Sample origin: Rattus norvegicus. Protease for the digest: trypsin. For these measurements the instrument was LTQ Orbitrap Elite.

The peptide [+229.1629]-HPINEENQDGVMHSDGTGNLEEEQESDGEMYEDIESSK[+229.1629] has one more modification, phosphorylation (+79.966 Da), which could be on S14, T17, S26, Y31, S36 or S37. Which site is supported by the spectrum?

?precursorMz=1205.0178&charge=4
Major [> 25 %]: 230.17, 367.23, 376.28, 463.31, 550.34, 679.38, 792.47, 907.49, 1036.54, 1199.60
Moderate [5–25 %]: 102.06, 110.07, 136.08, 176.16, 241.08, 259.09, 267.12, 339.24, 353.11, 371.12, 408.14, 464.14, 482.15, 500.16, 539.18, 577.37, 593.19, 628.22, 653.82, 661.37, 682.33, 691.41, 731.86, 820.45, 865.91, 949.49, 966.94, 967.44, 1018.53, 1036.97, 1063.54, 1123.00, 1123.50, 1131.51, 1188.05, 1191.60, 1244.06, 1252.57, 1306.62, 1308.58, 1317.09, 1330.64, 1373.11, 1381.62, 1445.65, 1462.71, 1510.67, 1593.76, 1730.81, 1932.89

The peptide is [+229.1629]-HPINEENQDGVMHSDGTGNLEEEQES[+79.9663]DGEMYEDIESSK[+229.1629]; the site is S26. There is a fit between y8 at 1199.60 and y9 at 1330.64 and S26, and none between y8 at 1199.60 and y9 at 1330.64 and Y31. Placement on S26 fits b19^2 at 1131.51, b21^2 at 1252.57 and b23^2 at 1381.62; placement on T17 does not. Take y3 at 550.34, y4 at 679.38 and y7 at 1036.54: this evidence fits S26 and not S36.

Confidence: 99%
Annotation: y1 = 376.28 | y2 = 463.31 | y3 = 550.34 | y4 = 679.38 | y5 = 792.47 | y6 = 907.49 | y7 = 1036.54 | y8 = 1199.60 | y9 = 1330.64 | b1 = 367.23 | b3 = 577.37 | b4 = 691.41 | b5 = 820.45 | b6 = 949.49 | b7 = 1063.54 | b8 = 1191.60 | b9 = 1306.62 | b9^2 = 653.82 | b10^2 = 682.33 | b11 = 1462.71 | b11^2 = 731.86 | b12 = 1593.76 | b13 = 1730.81 | b13^2 = 865.91 | b15 = 1932.89 | b15^2 = 966.94 | b19^2 = 1131.51 | b20^2 = 1188.05 | b21^2 = 1252.57 | b22^2 = 1317.09 | b23^2 = 1381.62 | b24^2 = 1445.65 | y4-H2O = 661.37 | y7-H2O = 1018.53 | b17-H2O^2 = 1036.97 | b19-NH3^2 = 1123.00 | b21-NH3^2 = 1244.06 | b22-NH3^2 = 1308.58 | b23-NH3^2 = 1373.11 | a1 = 339.24 | int(EE-H2O) = 241.08 | int(EE) = 259.09 | int(YED) = 408.14 | int(MYED) = 539.18 | Imm-E = 102.06 | Imm-H = 110.07 | Imm-Y = 136.08 | tag ion = 230.17 | b15^2 13C = 967.44 | b19-NH3^2 13C = 1123.50